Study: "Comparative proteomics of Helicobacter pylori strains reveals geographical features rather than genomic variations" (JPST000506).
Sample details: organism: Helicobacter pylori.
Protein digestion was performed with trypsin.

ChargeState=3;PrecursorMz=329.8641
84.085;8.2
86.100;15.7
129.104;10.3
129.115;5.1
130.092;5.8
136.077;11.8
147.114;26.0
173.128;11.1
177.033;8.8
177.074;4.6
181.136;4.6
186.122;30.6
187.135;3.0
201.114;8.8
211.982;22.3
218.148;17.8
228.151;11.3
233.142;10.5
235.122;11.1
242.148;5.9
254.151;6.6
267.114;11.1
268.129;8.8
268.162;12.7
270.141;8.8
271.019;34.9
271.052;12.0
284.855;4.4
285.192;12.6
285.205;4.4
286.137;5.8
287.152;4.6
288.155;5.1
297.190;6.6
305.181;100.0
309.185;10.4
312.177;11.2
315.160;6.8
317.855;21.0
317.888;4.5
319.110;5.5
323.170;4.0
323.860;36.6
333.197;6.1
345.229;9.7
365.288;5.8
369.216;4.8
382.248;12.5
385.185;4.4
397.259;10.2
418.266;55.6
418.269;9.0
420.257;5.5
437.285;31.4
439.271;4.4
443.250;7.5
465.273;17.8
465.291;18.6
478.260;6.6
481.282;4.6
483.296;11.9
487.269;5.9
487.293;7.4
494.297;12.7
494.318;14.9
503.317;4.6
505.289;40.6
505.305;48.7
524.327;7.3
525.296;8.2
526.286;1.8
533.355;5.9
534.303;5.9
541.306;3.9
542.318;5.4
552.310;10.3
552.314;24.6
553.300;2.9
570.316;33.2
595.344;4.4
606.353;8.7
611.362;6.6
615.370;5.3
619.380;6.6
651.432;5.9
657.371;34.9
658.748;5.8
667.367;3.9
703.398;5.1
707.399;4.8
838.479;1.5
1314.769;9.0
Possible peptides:
#1 [Carbamidomethyl]-KVPTSLSAK | 65%
#2 K[Carbamidomethyl]VPTSLSAK | 25%
Too few site-determining ions to place the modification firmly.
Protein match: Cytotoxicity-associated immunodominant antigen (cagA, Q9ZLT1); Protein positions: 1032-1040; Protein's organism: Helicobacter pylori
Assignments, assuming the first: 129.10 is y1-H2O, 147.11 is y1, 186.12 is b1, 218.15 is y2, 233.14 is b4-H2O^2, 242.15 is b4^2, 268.16 is b2-NH3, 285.19 is b2, 288.16 is y3-NH3, 305.18 is y3, 323.86 is precursor-H2O^3, 333.20 is b6-H2O^2, 382.25 is b3, 418.27 is y4, 465.27 is b4-H2O, 483.30 is b4, 487.29 is y5-H2O, 494.30 is precursor^2, 505.31 is y5, 552.31 is b5-H2O, 553.30 is b5-NH3, 570.32 is b5, 606.35 is y6, 703.40 is y7